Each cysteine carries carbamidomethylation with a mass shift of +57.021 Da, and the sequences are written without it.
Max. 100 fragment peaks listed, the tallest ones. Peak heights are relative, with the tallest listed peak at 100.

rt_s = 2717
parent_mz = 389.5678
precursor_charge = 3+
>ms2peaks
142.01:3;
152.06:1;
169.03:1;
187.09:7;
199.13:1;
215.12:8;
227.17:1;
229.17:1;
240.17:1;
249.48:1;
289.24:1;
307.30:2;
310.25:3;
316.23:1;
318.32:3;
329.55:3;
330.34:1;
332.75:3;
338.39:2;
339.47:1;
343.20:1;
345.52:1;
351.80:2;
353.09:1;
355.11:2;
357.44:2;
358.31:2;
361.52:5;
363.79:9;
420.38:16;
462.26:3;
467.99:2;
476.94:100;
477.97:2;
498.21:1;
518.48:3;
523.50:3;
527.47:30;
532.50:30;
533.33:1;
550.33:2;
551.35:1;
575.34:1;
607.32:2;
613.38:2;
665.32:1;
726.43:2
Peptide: LTLLIDHVSR 99%
Modified residues: none
Matched intensity: 65%
Backbone bonds with an ion: 5 of 9
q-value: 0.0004
Protein: Sphingoid long chain base kinase 4 (LCB4, Q12246)
Position in protein: 187-196
Taxon: Saccharomyces cerevisiae
Observed mass: 1165.682 Da
Order not shown by the fragments: D6-R10
Explained peaks: 187.09 is a2, 215.12 is b2, 310.25 is b3-18, 363.79 is y6^2, 420.38 is y7^2, 476.94 is y8^2, 518.48 is y9-18^2, 527.47 is y9^2, 613.38 is y5

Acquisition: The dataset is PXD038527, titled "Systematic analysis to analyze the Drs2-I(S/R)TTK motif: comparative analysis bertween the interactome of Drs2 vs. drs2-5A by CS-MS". Taxonomy: Saccharomyces cerevisiae. The study examines which proteins bind the ISTTK motif in the N-terminal tail of the yeast flippase Drs2. GFP pull-downs after in vivo DSSO crosslinking compare the interactome of Drs2-GFP with that of the drs2-5A-GFP mutant (ISTTK replaced by AAAAA). Cryogenic lysis, DSSO crosslinking, GFP-Trap pull-down with stringent urea washes, on-bead reduction, alkylation and trypsin digestion, desalting; nanoLC C18 reversed-phase on LTQ-Orbitrap Velos Pro, positive mode, DDA top-20 CID. Sample conditions: material: cells; treatment: DSSO crosslinking 2.5 mM; extract: GFP-Trap pull-down. The digestion used trypsin. The mass spectrometer used was LTQ Orbitrap Velos, with CID as the fragmentation method. Fragments were measured at unit resolution, so match them within 0.5 m/z.